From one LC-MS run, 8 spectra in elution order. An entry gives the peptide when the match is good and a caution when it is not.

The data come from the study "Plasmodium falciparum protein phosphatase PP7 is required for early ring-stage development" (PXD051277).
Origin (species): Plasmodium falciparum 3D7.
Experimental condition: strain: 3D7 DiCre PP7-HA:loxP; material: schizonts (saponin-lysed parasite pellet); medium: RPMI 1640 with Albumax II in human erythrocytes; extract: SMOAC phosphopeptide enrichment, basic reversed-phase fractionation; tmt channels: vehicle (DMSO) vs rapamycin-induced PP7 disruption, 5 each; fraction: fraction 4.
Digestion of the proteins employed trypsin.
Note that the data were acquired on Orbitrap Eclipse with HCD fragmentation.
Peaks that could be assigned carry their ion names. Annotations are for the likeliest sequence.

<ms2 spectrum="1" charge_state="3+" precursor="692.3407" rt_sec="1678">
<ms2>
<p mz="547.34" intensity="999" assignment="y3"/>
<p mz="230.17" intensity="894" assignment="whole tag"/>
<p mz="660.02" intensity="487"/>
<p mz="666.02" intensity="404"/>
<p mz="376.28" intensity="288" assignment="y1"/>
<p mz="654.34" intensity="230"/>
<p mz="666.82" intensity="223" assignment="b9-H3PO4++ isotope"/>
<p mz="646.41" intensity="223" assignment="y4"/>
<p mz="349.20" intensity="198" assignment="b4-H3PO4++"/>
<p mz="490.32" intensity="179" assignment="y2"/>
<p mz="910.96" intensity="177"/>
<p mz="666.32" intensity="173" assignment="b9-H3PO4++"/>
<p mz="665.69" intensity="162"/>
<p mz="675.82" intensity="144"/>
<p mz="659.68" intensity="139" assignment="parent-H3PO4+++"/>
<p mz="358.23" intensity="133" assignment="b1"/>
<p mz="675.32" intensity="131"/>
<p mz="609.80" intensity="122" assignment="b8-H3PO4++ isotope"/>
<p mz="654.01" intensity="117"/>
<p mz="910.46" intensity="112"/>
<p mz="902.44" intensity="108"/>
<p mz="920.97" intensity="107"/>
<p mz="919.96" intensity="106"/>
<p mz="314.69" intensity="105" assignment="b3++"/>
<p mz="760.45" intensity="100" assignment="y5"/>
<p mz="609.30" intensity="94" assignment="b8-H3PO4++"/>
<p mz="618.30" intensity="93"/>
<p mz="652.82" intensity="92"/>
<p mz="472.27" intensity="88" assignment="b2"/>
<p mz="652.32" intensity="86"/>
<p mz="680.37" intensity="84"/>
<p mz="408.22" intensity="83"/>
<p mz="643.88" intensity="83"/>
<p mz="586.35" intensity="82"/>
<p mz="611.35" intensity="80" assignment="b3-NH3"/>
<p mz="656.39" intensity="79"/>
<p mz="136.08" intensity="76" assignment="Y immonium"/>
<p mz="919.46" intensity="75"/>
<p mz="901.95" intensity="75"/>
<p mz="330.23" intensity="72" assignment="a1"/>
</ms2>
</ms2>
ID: [TMT6plex]-QNRS[Phospho]YENNNVGNK[TMT6plex], very high, 99%
Protein: Uncharacterized protein (PF3D7_1419400, Q8ILQ6)
Stretches of unproven order: S4-N8

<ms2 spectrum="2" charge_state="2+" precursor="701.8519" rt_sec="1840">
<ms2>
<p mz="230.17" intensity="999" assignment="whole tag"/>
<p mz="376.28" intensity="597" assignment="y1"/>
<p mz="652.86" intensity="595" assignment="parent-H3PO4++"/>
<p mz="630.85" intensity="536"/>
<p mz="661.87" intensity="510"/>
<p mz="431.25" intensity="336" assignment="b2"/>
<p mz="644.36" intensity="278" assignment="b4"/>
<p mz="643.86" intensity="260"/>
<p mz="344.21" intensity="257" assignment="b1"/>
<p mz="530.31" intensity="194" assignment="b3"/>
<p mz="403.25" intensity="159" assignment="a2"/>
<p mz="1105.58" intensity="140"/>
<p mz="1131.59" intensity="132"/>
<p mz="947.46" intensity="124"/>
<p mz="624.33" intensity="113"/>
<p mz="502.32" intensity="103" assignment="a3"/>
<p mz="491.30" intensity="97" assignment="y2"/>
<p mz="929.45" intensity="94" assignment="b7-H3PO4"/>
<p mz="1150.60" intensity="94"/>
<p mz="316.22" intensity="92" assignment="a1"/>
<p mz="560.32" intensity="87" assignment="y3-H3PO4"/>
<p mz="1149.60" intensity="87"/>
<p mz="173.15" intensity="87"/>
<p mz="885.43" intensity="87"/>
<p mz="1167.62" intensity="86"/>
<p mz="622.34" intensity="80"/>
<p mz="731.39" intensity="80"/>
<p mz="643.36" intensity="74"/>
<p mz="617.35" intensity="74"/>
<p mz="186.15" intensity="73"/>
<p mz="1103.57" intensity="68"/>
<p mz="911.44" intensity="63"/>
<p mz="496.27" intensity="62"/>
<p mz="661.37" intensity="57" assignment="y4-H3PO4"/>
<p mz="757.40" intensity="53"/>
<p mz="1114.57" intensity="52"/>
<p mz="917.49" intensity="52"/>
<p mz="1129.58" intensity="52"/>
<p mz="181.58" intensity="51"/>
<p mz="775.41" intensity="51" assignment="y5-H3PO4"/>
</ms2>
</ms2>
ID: [TMT6plex]-NSVNTS[Phospho]DK[TMT6plex], high, 85%; [TMT6plex]-NSVNT[Phospho]SDK[TMT6plex], very low, 10%
Protein: Erythrocyte membrane protein pfemp3 (PF3D7_1133200, Q8II32)
Stretches of unproven order: T5-S6

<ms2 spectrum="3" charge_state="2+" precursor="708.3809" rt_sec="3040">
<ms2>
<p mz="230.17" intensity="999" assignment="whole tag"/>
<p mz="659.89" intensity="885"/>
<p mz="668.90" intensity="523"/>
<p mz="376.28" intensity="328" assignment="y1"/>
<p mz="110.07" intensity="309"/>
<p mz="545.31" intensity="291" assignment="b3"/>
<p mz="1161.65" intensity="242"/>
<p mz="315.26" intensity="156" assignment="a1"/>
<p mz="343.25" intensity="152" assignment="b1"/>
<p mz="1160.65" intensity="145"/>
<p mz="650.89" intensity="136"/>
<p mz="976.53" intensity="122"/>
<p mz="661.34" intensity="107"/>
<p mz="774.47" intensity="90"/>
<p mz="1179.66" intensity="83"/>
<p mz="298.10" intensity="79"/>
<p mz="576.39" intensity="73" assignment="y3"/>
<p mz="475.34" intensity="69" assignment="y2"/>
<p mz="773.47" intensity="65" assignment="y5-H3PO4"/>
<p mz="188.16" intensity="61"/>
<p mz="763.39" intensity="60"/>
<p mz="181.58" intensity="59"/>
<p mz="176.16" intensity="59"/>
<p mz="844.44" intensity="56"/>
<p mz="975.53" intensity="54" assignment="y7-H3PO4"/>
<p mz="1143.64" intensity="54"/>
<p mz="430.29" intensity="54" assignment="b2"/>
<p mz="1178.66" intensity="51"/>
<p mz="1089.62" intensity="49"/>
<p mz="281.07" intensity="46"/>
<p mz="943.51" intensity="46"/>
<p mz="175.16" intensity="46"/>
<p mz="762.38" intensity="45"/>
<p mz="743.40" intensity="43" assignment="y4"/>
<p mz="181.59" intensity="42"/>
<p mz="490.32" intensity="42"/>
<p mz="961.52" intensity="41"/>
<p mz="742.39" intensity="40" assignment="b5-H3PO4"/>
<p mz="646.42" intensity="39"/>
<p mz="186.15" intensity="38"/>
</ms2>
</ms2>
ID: [TMT6plex]-ISDQS[Phospho]TVK[TMT6plex], very high, 98%
Protein: Novel putative transporter 1, putative (PF3D7_0104800, Q8I291)
Stretches of unproven order: none

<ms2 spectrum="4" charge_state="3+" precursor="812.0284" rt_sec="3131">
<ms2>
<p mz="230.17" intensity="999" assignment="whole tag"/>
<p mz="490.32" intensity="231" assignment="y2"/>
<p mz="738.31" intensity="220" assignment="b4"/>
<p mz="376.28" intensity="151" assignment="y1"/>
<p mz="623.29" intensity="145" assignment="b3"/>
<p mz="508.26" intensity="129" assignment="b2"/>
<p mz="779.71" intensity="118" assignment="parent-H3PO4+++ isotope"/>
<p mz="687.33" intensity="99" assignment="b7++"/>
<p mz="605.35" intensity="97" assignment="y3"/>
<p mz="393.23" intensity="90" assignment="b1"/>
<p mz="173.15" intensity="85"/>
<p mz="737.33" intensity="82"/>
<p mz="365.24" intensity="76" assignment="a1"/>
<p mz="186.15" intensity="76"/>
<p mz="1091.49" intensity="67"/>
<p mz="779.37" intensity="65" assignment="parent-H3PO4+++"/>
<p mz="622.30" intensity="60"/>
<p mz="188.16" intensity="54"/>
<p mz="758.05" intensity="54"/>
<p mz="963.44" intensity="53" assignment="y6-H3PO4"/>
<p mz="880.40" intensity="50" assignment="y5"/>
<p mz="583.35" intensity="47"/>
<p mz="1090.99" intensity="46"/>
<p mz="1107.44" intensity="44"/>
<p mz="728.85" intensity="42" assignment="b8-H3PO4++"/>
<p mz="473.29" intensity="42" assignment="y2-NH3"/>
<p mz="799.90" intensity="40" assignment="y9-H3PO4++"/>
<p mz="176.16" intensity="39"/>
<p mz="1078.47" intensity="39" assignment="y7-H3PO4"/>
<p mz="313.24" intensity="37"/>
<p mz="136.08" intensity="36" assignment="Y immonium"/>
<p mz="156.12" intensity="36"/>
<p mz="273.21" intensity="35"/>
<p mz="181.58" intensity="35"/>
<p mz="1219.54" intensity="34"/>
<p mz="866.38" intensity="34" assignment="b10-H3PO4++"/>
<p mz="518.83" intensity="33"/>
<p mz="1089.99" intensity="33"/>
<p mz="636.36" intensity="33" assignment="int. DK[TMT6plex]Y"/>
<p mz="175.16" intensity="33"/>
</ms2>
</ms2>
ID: [TMT6plex]-YDDDK[TMT6plex]YDT[Phospho]C[Carbamidomethyl]DDNK[TMT6plex], very high, 99%
Protein: phosphatidylinositol 3-kinase (PF3D7_0515300, Q8I3V5)
Stretches of unproven order: K5-D7, C9-D10

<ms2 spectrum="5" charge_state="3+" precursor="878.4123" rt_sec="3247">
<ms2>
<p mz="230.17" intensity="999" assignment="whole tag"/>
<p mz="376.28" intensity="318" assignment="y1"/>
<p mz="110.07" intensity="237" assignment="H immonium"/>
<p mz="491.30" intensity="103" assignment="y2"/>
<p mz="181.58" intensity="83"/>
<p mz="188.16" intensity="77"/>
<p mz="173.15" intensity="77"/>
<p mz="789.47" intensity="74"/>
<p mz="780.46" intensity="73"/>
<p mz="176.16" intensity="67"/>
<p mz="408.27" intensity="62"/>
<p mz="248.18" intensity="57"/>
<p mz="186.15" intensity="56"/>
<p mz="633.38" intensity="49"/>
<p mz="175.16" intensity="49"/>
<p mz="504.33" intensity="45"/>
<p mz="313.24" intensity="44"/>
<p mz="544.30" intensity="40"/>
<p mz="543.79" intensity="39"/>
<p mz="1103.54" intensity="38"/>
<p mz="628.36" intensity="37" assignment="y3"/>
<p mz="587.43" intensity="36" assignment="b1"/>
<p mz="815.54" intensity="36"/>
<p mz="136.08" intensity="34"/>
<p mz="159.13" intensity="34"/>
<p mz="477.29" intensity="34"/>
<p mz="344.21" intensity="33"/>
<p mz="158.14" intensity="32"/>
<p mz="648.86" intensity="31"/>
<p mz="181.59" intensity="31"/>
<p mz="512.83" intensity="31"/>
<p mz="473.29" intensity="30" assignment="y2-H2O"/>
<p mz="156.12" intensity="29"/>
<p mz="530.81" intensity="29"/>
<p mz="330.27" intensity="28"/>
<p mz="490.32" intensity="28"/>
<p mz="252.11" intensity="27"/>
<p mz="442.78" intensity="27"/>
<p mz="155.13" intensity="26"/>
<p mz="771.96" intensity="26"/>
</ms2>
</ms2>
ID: [TMT6plex]-K[TMT6plex]LNS[Phospho]S[Phospho]VEDGNDNNHDK[TMT6plex], high, 90%
Protein: Chromatin remodeling protein (PF3D7_1104200, Q8IIW0)
Stretches of unproven order: L2-N13

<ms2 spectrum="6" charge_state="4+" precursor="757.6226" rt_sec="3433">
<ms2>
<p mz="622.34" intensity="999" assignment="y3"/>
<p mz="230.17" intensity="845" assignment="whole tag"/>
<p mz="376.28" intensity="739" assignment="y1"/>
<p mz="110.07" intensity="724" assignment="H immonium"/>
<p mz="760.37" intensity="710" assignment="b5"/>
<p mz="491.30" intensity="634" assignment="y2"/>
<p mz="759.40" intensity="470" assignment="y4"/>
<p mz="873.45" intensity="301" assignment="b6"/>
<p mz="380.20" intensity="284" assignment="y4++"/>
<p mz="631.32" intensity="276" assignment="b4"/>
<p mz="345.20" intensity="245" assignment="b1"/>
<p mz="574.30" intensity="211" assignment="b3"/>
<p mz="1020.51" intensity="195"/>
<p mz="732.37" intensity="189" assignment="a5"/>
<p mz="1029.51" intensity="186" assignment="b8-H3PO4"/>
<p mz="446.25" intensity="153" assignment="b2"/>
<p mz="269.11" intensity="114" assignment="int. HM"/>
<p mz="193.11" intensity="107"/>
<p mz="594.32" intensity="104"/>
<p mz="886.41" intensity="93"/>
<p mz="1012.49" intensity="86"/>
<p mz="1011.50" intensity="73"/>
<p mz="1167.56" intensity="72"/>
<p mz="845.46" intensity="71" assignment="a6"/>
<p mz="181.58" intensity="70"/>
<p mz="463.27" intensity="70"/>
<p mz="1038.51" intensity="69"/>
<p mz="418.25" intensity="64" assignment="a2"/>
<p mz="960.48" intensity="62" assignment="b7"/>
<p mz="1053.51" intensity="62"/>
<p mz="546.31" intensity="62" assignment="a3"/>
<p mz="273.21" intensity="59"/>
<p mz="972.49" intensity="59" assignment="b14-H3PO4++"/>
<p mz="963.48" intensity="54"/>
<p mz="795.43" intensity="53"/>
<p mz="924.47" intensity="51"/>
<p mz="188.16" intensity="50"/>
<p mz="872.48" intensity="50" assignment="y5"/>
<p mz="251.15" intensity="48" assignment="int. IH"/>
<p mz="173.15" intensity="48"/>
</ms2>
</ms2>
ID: [TMT6plex]-DTQGELSS[Phospho]QK[TMT6plex]GNEENIHMDK[TMT6plex], high, 90%; [TMT6plex]-DTQGELS[Phospho]SQK[TMT6plex]GNEENIHMDK[TMT6plex], very low, 10%
Protein: Protein transport protein SEC16, putative (PF3D7_1119900, Q8IIG8)
Stretches of unproven order: S8-N15

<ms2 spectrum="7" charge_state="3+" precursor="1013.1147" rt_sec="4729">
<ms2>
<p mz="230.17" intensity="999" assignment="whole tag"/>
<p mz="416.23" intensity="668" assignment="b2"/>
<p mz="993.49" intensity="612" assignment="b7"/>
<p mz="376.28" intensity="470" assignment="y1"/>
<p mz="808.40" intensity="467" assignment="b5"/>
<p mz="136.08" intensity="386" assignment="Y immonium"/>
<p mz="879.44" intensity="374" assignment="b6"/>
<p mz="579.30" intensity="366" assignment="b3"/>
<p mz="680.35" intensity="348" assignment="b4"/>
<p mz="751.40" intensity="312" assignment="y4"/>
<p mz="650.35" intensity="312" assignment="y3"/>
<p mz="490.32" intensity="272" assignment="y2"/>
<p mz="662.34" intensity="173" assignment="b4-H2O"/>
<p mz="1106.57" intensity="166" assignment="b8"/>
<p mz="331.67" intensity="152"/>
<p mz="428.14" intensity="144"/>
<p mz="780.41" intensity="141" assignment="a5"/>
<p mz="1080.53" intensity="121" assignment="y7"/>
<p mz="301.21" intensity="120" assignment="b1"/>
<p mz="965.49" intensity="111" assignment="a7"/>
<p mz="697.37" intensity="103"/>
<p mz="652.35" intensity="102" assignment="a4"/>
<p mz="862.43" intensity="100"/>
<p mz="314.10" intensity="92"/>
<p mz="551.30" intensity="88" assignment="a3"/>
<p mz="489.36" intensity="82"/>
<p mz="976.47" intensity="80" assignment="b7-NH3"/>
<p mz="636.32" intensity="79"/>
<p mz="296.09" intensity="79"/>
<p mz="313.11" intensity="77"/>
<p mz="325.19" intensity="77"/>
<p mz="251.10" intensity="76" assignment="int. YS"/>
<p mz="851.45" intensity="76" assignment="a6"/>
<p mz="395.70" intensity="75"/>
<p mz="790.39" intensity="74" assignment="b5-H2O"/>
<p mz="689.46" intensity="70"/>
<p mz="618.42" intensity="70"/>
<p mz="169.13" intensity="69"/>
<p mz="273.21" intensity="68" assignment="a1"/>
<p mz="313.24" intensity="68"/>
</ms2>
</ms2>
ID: [TMT6plex]-ADYTQANLYNS[Phospho]EDYSNQTC[Carbamidomethyl]NK[TMT6plex], low, 45%; [TMT6plex]-ADYTQANLY[Phospho]NSEDYSNQTC[Carbamidomethyl]NK[TMT6plex], very low, 35%; [TMT6plex]-ADYTQANLYNSEDY[Phospho]SNQTC[Carbamidomethyl]NK[TMT6plex], very low, 10%; [TMT6plex]-ADYTQANLYNSEDYSNQT[Phospho]C[Carbamidomethyl]NK[TMT6plex], very low, 10%
Protein: Alpha/beta-hydrolase, putative (PF3D7_1328500, A0A5K1K859)

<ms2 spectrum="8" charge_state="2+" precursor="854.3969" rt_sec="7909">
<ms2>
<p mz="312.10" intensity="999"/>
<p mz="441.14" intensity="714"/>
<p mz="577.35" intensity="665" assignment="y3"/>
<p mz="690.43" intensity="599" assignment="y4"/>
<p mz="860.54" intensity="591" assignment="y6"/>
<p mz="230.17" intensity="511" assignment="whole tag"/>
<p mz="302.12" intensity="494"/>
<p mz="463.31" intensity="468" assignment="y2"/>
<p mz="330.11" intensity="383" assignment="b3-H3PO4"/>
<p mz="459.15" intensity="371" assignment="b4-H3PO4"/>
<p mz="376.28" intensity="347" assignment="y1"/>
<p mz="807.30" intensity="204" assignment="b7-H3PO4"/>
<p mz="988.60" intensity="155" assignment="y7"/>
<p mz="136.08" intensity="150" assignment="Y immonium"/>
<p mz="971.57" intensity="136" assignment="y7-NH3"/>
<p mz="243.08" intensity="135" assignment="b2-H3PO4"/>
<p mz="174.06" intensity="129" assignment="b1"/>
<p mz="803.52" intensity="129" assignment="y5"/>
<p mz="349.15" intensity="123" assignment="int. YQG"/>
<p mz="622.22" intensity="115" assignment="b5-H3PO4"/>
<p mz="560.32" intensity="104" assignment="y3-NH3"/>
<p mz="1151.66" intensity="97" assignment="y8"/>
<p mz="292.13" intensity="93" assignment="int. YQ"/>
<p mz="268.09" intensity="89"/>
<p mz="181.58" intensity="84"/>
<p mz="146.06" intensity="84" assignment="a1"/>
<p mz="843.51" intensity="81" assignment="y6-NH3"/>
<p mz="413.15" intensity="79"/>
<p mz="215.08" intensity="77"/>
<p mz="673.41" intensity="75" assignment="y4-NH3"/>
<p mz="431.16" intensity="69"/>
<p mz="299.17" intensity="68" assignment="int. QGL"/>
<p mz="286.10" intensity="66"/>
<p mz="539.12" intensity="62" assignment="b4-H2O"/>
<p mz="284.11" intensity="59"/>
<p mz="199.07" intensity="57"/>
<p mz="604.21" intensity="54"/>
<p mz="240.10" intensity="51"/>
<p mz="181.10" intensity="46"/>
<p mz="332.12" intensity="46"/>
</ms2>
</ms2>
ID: [Acetyl]-MS[Phospho]SEYQGLLNSK[TMT6plex], high, 85%; [Acetyl]-MSS[Phospho]EYQGLLNSK[TMT6plex], very low, 10%
Protein: COPI associated protein (PF3D7_1409400, Q8IM01)
Stretches of unproven order: S2-E4